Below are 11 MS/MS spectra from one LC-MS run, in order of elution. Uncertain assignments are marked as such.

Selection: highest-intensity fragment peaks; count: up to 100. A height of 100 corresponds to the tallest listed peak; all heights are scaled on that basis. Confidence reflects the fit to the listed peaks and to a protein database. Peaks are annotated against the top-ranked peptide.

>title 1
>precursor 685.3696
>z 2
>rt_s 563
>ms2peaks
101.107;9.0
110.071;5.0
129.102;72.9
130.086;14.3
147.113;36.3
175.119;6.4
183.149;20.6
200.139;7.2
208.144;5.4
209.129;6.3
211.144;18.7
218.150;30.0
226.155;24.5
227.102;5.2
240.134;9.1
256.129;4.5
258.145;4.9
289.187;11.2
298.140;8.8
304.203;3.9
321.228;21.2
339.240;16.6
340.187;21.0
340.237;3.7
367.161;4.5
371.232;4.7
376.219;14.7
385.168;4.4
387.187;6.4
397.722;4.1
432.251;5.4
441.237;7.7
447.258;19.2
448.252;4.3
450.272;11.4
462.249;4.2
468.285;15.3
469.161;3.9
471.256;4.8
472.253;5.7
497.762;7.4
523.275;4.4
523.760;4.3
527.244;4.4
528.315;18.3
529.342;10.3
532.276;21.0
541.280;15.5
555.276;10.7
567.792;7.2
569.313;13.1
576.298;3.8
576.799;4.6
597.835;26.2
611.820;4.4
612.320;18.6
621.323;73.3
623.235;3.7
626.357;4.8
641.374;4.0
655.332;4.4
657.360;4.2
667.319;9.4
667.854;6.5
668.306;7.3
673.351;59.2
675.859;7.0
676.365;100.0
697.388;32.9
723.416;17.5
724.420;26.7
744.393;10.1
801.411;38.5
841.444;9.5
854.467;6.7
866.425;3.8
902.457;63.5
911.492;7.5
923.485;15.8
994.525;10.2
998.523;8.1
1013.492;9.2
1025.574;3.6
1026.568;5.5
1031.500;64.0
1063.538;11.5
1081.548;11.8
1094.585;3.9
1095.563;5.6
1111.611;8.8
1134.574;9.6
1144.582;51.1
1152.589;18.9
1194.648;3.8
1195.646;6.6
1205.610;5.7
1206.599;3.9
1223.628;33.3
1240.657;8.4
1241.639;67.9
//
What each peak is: 101.107: a1; 129.102: y1-H2O; 130.086: y1-NH3; 147.113: y1; 183.149: int(PL-CO); 200.139: y2-H2O; 208.144: b2-H2O; 209.129: b2-NH3; 211.144: int(PL); 218.150: y2; 226.155: b2; 227.102: int(PE); 289.187: y3; 298.140: int(APE); 321.228: b3-H2O; 339.240: b3; 340.187: int(PLE); 376.219: y4; 397.722: b8^2; 441.237: int(PLET); 447.258: y5; 450.272: b4-H2O; 462.249: b9^2; 468.285: b4; 497.762: b10^2; 527.244: int(PEASAA); 532.276: b11-H2O^2; 541.280: b11^2; 567.792: b12-H2O^2; 576.298: y6; 576.799: b12^2; 612.320: b13^2; 621.323: y13^2; 626.357: b6; 673.351: y7; 676.365: precursor-H2O^2; 697.388: b7; 744.393: y8; 801.411: y9; 902.457: y10; 923.485: b9; 994.525: b10; 1013.492: y11-H2O; 1031.500: y11; 1063.538: b11-H2O; 1081.548: b11; 1134.574: b12-H2O; 1144.582: y12; 1152.589: b12; 1205.610: b13-H2O; 1206.599: b13-NH3; 1223.628: b13; 1241.639: y13
Putative peptide: KPLETGAPEASAAK
Conf.: 0.99
Other contenders: none
Intensity explained: 77%
Protein's organism: Akkermansia muciniphila
Order not fixed by the main ion series: none

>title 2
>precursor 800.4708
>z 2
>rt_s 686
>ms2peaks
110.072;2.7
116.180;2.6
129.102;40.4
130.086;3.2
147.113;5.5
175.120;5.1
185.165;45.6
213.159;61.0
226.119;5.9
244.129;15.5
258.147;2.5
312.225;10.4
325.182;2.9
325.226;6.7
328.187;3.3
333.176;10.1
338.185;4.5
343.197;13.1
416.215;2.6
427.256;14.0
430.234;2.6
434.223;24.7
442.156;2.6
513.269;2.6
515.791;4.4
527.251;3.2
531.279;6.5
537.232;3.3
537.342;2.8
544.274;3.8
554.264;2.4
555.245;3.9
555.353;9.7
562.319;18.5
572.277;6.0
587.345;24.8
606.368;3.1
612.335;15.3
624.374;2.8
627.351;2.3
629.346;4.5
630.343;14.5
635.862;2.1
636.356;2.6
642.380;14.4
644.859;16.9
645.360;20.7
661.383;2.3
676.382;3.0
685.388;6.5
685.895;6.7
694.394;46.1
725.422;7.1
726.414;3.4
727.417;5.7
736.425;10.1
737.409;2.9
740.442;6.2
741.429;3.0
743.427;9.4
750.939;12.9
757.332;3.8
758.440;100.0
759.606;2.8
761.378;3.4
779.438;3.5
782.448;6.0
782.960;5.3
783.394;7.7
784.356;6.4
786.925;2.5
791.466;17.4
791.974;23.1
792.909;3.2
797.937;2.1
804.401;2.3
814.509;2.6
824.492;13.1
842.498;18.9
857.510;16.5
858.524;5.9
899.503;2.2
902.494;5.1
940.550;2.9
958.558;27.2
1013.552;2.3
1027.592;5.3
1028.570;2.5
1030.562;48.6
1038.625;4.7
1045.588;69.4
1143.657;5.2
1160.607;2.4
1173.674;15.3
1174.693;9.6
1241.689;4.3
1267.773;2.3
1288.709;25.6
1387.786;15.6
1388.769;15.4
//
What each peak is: 129.102: y1-H2O; 130.086: y1-NH3; 147.113: y1; 185.165: a2; 213.159: b2; 244.129: int(DK); 258.147: y2-H2O; 312.225: b3; 325.226: int(PVK); 328.187: int(IVD); 333.176: y3; 343.197: int(VDK); 416.215: y4-H2O; 427.256: b4; 434.223: y4; 537.342: b5-H2O; 555.353: b5; 562.319: y5; 587.345: y11^2; 612.335: int(PVKTGE); 624.374: b6-H2O; 635.862: y12-H2O^2; 642.380: b6; 644.859: y12^2; 645.360: y12^2 isotope; 661.383: y6; 685.388: y13-H2O^2; 685.895: y13-H2O^2 isotope; 694.394: y13^2; 725.422: b7-H2O; 726.414: b7-NH3; 727.417: b14^2; 743.427: b7; 750.939: y14^2; 758.440: y7; 791.466: precursor-H2O^2; 791.974: precursor-H2O^2 isotope; 824.492: b8-H2O; 842.498: b8; 857.510: y8; 940.550: y9-H2O; 958.558: y9; 1027.592: y10-H2O; 1028.570: y10-NH3; 1038.625: b10; 1045.588: y10; 1173.674: y11; 1267.773: b12; 1288.709: y12; 1387.786: y13
Putative peptide: VIVDKSTVPVKTGEK
Conf.: 0.99
Other contenders: none
Intensity explained: 76%
Protein's organism: Akkermansia muciniphila
Order not fixed by the main ion series: G13-E14

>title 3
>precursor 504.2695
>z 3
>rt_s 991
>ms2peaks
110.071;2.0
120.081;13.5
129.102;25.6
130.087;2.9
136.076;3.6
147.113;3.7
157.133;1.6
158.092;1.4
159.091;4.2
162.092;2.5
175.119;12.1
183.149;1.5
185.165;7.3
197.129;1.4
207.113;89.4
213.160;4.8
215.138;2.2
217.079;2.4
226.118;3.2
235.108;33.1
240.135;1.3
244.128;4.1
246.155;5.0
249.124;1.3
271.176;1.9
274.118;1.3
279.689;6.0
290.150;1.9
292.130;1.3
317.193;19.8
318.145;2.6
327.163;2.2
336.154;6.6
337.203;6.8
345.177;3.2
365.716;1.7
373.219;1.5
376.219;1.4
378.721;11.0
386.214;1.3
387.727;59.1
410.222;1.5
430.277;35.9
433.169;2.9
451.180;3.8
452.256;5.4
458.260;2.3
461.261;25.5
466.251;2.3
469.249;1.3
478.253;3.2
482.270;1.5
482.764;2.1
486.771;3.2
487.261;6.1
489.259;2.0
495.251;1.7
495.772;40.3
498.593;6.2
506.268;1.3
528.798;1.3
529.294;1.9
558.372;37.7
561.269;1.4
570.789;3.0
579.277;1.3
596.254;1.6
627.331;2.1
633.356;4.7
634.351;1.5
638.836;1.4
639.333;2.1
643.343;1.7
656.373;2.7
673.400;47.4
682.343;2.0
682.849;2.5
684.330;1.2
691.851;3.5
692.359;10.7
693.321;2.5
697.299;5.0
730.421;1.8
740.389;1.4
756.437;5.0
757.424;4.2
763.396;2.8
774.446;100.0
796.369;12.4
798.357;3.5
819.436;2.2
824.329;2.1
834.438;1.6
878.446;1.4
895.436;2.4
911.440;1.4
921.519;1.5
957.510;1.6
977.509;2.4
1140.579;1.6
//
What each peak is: 129.102: y1-H2O; 130.087: y1-NH3; 136.076: Y immonium; 147.113: y1; 159.091: W immonium; 240.135: b2-H2O; 244.128: y5-H2O^2; 376.219: y4; 410.222: y7^2; 489.259: y9^2; 495.251: b8-NH3^2; 498.593: precursor-NH3^3; 570.789: y10^2; 627.331: y11^2; 633.356: y6; 682.849: b12^2; 691.851: y12^2; 692.359: b6; 819.436: y7; 878.446: b7; 977.509: y9; 1140.579: y10
Putative peptide: KEIYSAWKEASAK
Conf.: 0.90
Other contenders: none
Intensity explained: 12%
Protein's organism: Akkermansia muciniphila
Order not fixed by the main ion series: S5-A6, K8-E9, A10-A12

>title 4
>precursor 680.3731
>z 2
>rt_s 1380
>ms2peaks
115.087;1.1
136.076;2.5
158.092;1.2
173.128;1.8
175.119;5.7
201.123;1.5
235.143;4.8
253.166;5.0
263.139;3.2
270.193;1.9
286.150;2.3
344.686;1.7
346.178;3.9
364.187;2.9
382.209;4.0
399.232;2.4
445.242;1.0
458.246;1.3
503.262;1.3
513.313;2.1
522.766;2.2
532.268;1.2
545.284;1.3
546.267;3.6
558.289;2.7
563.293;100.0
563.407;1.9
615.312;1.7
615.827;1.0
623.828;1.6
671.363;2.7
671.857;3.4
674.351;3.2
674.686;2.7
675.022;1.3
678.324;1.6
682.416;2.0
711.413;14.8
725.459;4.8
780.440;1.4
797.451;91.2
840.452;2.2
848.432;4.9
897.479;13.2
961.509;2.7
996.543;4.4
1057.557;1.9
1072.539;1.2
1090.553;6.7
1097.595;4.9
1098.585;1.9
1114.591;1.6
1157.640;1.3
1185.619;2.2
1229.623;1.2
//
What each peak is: 136.076: Y immonium; 158.092: y1-NH3; 175.119: y1; 253.166: b2-NH3; 270.193: b2; 286.150: y3-NH3; 382.209: b3-NH3; 399.232: b3; 546.267: y5-NH3; 563.293: y5; 615.312: y11-NH3^2; 623.828: y11^2; 671.363: precursor-H2O^2; 671.857: precursor-NH3^2; 678.324: y6; 682.416: b6; 797.451: b7; 848.432: y8; 961.509: y9; 1057.557: b9; 1072.539: y10-H2O; 1090.553: y10; 1114.591: b10; 1185.619: b11; 1229.623: y11-NH3
Putative peptide: IRELGIDPYGAR
Conf.: 0.99
Other contenders: none
Intensity explained: 73%
Protein's organism: Akkermansia muciniphila
Order not fixed by the main ion series: G5-I6, P8-Y9
Apparently also in the isolation window: VYTVGEPTPLQR, 2+, precursor 680.37. Ions: 263.139: b2; 364.187: b3; 513.313: y4; 711.413: y6; 840.452: y7; 897.479: y8; 996.543: y9; 1097.595: y10

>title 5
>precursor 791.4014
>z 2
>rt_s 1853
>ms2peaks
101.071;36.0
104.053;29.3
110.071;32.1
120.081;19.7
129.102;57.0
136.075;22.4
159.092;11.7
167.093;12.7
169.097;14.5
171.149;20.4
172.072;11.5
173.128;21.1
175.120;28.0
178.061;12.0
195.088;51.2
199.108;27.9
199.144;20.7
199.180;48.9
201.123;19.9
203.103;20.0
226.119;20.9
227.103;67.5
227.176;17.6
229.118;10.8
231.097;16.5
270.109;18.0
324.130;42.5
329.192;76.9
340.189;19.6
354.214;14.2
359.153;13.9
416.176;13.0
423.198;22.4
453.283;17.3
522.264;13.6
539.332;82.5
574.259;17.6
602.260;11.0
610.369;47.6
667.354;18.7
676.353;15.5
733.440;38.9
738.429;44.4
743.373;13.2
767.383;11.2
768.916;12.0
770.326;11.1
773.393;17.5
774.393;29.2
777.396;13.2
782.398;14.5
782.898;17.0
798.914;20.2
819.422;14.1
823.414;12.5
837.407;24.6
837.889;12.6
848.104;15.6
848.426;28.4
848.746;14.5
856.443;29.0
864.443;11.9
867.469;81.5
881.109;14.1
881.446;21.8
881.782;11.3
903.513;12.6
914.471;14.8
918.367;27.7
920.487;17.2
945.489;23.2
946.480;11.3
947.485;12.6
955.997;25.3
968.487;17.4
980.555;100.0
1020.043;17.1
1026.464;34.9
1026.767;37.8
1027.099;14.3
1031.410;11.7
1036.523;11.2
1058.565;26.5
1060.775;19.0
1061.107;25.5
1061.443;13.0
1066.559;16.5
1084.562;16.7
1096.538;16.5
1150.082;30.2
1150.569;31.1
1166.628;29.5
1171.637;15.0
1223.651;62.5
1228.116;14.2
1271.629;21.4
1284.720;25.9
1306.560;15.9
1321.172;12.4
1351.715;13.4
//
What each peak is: 101.071: Q immonium; 159.092: W immonium; 175.120: y1; 203.103: a2; 231.097: b2; 329.192: y3; 359.153: b3; 416.176: b4; 539.332: y5; 574.259: a5; 602.260: b5; 610.369: y6; 667.354: y12-H2O^2; 676.353: y12^2; 738.429: y7; 782.398: precursor-H2O^2; 782.898: precursor-NH3^2; 867.469: y8; 980.555: y9; 1026.464: b9-NH3; 1166.628: y10; 1223.651: y11; 1351.715: y12
Putative peptide: TEQGWLEQAPLPGR
Conf.: 0.90
Other contenders: none
Intensity explained: 33%
Protein's organism: Akkermansia muciniphila
Order not fixed by the main ion series: T1-E2, P10-L11, P12-G13
Apparently also in the isolation window: GHEVVVSGVMEQAKDNYAMLRDPVKSFR, 4+, precursor 791.40. Ions: 195.088: b2; 324.130: b3; 423.198: b4; 522.264: b5; 733.440: y6

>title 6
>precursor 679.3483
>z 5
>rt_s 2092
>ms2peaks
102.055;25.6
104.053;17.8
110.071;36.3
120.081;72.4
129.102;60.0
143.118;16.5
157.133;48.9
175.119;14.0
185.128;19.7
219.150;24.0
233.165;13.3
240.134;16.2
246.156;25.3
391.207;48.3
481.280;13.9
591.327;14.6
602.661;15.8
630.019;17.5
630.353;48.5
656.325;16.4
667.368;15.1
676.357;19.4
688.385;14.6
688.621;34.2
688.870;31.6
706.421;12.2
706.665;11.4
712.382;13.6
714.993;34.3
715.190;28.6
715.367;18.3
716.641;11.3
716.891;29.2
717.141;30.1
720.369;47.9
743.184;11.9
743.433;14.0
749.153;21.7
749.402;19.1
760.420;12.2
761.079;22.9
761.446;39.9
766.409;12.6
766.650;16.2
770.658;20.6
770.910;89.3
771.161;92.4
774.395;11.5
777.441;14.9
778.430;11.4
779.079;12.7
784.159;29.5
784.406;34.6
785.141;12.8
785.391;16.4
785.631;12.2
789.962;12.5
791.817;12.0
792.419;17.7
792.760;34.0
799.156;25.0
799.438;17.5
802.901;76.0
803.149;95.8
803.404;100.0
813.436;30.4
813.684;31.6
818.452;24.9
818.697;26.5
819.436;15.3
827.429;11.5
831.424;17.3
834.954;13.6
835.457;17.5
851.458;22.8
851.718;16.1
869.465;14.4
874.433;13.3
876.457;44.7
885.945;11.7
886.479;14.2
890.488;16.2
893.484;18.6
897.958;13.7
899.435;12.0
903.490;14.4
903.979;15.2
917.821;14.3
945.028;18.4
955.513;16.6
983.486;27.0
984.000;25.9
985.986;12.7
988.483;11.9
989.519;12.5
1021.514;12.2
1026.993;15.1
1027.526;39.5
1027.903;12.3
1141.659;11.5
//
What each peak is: 102.055: E immonium; 104.053: M immonium; 110.071: H immonium; 157.133: a2; 175.119: y1; 185.128: b2; 246.156: y2; 676.357: y13^2; 785.391: y8-H2O; 802.901: y16-H2O^2; 803.404: y8; 874.433: y9; 885.945: b17^2; 985.986: b19^2
Putative peptide: ALADEVRGLGASRVDMEAEALNHLAAKADGDAR
Conf.: 0.90
Other contenders: none
Intensity explained: 18%
Protein's organism: Akkermansia muciniphila
Order not fixed by the main ion series: A1-L2, A3-E17, A18-E19, L21-L24, A26-D31

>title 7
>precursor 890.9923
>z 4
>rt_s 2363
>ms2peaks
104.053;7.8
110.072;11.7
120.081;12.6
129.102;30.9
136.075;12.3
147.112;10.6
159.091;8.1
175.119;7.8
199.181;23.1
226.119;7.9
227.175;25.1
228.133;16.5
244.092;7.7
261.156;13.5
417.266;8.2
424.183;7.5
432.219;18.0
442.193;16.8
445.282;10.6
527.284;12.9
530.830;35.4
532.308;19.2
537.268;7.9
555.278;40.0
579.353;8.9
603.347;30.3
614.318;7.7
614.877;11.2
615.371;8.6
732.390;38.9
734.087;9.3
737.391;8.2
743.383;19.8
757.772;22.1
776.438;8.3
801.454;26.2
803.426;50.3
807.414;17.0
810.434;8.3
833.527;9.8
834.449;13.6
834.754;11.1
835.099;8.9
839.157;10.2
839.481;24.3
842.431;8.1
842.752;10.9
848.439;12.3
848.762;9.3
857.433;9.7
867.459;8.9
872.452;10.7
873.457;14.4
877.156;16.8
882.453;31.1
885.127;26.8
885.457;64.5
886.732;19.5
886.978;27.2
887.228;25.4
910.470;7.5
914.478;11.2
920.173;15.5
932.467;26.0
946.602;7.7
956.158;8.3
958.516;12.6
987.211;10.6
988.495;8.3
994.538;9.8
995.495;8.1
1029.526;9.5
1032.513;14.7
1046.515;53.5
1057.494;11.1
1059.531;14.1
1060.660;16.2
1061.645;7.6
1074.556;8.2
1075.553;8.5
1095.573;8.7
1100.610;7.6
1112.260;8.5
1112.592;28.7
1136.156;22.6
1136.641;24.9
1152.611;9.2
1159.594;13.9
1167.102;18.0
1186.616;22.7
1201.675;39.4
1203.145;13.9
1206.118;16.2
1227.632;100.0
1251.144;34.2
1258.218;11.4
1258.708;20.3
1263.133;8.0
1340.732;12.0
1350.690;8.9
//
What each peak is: 104.053: M immonium; 110.072: H immonium; 129.102: y1-H2O; 147.112: y1; 199.181: a2; 226.119: int(PAG); 227.175: b2; 228.133: int(LN); 244.092: int(NE); 417.266: b7^2; 445.282: y4; 530.830: b9^2; 532.308: y5; 579.353: b10^2; 603.347: y6; 614.877: b11^2; 732.390: y7; 734.087: b20^3; 757.772: b21^3; 801.454: b22^3; 803.426: y8; 833.527: b7; 834.449: y31^4; 839.157: b23^3; 872.452: y25^3; 877.156: b24^3; 886.732: precursor-NH3^4; 886.978: precursor-NH3^4 isotope; 887.228: precursor-NH3^4 2nd isotope; 920.173: b25^3; 932.467: y9; 946.602: b8; 1046.515: y10; 1060.660: b9; 1074.556: y30^3; 1112.260: y31^3; 1112.592: y31^3 isotope; 1136.156: b21^2; 1159.594: y11; 1167.102: y22^2; 1201.675: b22^2; 1251.144: y24^2; 1258.218: b23^2; 1258.708: b23^2 isotope
Putative peptide: LLLKLDHLNPAGSMKDRIALAMINEAEASGQLK
Conf.: 0.99
Other contenders: none
Intensity explained: 51%
Protein's organism: Akkermansia muciniphila
Order not fixed by the main ion series: K4-H7, G12-L20, G30-L32

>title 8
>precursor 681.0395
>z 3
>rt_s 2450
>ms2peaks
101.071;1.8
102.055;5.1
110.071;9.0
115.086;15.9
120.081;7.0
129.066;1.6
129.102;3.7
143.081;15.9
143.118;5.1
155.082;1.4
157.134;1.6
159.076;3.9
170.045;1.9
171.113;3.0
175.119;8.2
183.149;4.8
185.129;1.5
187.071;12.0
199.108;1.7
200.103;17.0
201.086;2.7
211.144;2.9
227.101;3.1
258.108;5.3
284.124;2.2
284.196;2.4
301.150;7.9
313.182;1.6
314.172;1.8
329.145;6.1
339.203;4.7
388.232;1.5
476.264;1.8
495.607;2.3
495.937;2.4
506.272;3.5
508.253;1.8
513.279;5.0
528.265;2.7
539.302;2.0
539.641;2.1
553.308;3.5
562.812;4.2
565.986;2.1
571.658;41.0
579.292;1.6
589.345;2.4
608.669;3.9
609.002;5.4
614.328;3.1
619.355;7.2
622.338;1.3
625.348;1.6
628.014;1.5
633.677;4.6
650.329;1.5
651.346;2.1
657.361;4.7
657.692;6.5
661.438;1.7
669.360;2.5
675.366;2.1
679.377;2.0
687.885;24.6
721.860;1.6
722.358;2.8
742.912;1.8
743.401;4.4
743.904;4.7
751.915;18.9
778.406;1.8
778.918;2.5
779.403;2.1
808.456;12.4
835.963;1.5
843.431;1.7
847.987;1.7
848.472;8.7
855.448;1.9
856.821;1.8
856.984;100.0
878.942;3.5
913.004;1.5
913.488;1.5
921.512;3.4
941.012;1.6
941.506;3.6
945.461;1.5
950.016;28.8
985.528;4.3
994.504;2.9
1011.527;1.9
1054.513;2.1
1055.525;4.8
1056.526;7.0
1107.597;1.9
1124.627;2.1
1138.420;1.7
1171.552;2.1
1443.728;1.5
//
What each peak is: 101.071: Q immonium; 102.055: E immonium; 110.071: H immonium; 115.086: a2; 120.081: F immonium; 129.066: int(AG); 143.081: b2; 143.118: int(LG-CO); 159.076: int(GE-CO); 171.113: int(LG); 175.119: y1; 183.149: int(PL-CO); 187.071: int(GE); 199.108: int(EP-CO); 200.103: b3; 211.144: int(PL); 227.101: int(EP); 258.108: int(AGE); 284.124: int(GEP); 284.196: int(LLG); 301.150: a4; 313.182: y4^2; 329.145: b4; 339.203: int(PLQ); 476.264: int(PLQH); 506.272: y8^2; 562.812: y9^2; 589.345: int(PLQHL); 619.355: y10^2; 633.677: y16^3; 657.361: y17^3; 657.692: y17^3 isotope; 675.366: precursor-NH3^3; 679.377: y11-NH3^2; 687.885: y11^2; 742.912: y12-H2O^2; 743.401: y12-NH3^2; 743.904: y12-NH3^2 isotope; 751.915: y12^2; 808.456: y13^2; 848.472: y14-NH3^2; 855.448: y6; 856.984: y14^2; 921.512: y15^2; 941.012: y16-H2O^2; 941.506: y16-NH3^2; 950.016: y16^2; 985.528: y17^2; 994.504: y8-NH3; 1011.527: y8; 1107.597: y9-NH3; 1124.627: y9
Putative peptide: AAGEPLQHLLGVTEFFRR
Conf.: 0.99
Other contenders: none
Intensity explained: 73%
Protein's organism: Akkermansia muciniphila
Order not fixed by the main ion series: G11-V12, T13-E14, F15-R17

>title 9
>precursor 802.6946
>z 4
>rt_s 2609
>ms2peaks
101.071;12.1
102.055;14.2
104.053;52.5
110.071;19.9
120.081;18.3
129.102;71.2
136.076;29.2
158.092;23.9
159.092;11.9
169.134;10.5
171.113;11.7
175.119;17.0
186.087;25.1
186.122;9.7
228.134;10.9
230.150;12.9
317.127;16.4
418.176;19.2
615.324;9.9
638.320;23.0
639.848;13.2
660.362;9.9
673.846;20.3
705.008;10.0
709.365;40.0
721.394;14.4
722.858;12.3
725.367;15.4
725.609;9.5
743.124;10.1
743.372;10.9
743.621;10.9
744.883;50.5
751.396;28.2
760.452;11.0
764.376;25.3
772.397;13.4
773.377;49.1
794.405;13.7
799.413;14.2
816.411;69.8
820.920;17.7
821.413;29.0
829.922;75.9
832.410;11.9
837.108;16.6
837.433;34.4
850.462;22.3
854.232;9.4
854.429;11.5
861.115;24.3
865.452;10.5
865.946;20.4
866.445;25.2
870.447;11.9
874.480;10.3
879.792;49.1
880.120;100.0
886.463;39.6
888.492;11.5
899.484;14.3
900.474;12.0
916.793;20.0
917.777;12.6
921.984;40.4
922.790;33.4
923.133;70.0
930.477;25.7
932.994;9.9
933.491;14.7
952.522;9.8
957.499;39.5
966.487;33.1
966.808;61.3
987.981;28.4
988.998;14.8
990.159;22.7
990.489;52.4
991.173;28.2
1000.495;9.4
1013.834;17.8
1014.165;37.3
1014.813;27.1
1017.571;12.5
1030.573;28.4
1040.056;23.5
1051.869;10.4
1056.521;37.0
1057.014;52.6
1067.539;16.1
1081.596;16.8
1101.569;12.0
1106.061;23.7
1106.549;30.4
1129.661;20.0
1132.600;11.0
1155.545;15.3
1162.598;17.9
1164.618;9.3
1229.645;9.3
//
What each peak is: 101.071: Q immonium; 102.055: E immonium; 120.081: F immonium; 129.102: y1-H2O; 171.113: b2; 615.324: y12^2; 721.394: y14^2; 816.411: y8; 900.474: b9-NH3; 1040.056: y20^2; 1101.569: y11; 1129.661: b11; 1229.645: y12
Putative peptide: LGAFDKIATIVPPNSELIVQATLPDSTATPK
Conf.: 0.60
Other contenders: something unlisted [0.40]

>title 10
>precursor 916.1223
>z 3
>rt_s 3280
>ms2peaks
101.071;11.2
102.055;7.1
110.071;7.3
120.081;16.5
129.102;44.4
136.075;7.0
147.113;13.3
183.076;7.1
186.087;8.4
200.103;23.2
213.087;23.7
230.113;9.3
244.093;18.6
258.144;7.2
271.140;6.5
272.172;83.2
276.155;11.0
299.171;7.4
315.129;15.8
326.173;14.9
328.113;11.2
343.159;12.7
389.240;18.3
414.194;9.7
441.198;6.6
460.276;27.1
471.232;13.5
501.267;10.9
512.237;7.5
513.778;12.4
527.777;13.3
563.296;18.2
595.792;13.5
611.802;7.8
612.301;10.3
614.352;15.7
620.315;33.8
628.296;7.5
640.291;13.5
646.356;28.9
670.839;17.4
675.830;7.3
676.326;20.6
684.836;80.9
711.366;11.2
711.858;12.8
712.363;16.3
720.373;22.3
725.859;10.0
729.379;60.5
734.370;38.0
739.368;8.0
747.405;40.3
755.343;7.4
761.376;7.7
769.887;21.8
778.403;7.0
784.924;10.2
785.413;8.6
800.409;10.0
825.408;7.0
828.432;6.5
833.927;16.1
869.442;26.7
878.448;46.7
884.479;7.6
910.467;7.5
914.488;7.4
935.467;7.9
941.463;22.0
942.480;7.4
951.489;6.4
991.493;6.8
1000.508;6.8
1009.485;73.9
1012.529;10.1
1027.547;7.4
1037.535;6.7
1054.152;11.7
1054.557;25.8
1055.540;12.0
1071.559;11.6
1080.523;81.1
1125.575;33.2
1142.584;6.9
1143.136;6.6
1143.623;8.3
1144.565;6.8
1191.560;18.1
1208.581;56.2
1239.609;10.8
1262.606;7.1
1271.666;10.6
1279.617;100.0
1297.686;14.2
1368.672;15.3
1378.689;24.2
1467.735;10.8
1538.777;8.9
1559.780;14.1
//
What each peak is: 101.071: Q immonium; 102.055: E immonium; 129.102: y1-H2O; 147.113: y1; 186.087: int(AN); 200.103: int(AQ); 213.087: int(DP); 244.093: int(NE); 258.144: y2-H2O; 271.140: int(AQA); 276.155: y2; 299.171: int(IAN); 315.129: int(ANE); 326.173: int(LDP); 328.113: int(DPD); 343.159: int(NEV); 389.240: y3; 441.198: int(LDPD); 460.276: y4; 471.232: b8^2; 501.267: b4; 527.777: b9^2; 563.296: b10^2; 595.792: y10-H2O^2; 611.802: b11-NH3^2; 612.301: b11-NH3^2 isotope; 614.352: b5; 620.315: b11^2; 640.291: int(PDIANE); 646.356: y5; 675.830: b12-H2O^2; 676.326: b12-NH3^2; 684.836: b12^2; 711.366: b6-H2O; 725.859: b13-NH3^2; 729.379: b6; 734.370: b13^2; 747.405: y6; 761.376: b14-NH3^2; 769.887: b14^2; 825.408: b15-NH3^2; 833.927: b15^2; 869.442: b16^2; 878.448: y7; 941.463: b8; 1009.485: y8; 1080.523: y9; 1125.575: b10; 1191.560: y10-NH3; 1208.581: y10; 1279.617: y11; 1368.672: b12; 1378.689: y12; 1467.735: b13; 1538.777: b14
Putative peptide: KDEKLDPDIANEVAQAMMTWALEK
Conf.: 0.99
Other contenders: none
Intensity explained: 71%
Protein's organism: Akkermansia muciniphila
Order not fixed by the main ion series: K1-K4, P7-D8

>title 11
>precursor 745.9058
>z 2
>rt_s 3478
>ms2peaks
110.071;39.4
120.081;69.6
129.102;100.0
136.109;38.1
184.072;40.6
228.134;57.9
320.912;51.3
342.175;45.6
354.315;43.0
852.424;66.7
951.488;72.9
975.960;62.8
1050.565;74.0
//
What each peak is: 120.081: F immonium; 228.134: b2; 342.175: b3; 852.424: y8; 951.488: y9; 1050.565: y10
Putative peptide: NLNVVVDFVSASAR
Conf.: 0.90
Other contenders: none
Intensity explained: 51%
Protein's organism: Akkermansia muciniphila
Order not fixed by the main ion series: N1-L2, D7-R14

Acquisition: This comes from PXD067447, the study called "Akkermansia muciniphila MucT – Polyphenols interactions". Organism of origin: Akkermansia muciniphila ATCC BAA-835. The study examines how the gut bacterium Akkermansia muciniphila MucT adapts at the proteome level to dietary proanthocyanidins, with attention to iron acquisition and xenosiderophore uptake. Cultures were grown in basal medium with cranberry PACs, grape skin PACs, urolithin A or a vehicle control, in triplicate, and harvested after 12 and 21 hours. Experimental condition: strain: MucT (ATCC BAA-835); material: cells; medium: basal medium; treatment: vehicle control; time: 21 h. Enzyme: trypsin. Which instrument and fragmentation? Orbitrap Exploris 480 and HCD.